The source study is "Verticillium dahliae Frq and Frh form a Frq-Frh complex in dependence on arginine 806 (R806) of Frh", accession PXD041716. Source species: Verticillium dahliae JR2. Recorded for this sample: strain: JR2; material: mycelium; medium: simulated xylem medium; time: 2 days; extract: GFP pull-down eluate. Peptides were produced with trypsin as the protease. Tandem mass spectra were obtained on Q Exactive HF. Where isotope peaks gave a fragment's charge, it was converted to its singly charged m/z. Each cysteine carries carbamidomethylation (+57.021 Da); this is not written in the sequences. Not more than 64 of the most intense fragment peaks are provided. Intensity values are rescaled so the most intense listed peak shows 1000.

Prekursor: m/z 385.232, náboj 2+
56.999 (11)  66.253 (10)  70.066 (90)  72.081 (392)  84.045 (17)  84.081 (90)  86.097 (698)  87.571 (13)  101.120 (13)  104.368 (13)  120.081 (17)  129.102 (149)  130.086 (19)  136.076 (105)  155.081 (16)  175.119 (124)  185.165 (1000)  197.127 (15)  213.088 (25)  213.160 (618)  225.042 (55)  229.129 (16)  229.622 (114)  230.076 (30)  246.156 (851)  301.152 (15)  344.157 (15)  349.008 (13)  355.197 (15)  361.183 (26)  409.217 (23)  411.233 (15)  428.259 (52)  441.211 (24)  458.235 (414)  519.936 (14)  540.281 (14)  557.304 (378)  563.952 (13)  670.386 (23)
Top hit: VIVPDAR, secure
Modifications: none; Matched intensity: 87%; Cleavages seen: 6 of 6; Neutral mass: 768.449 Da
Peak identities: 70.066 (P immonium) | 72.081 (V immonium) | 86.097 (L/I immonium) | 175.119 (y1) | 185.165 (a2) | 197.127 (internal VP) | 213.088 (internal PD) | 213.160 (b2) | 229.129 (y2-NH3) | 229.622 (y4²⁺) | 246.156 (y2) | 344.157 (y3-NH3) | 361.183 (y3) | 441.211 (y4-NH3) | 458.235 (y4) | 540.281 (y5-NH3) | 557.304 (y5) | 670.386 (y6)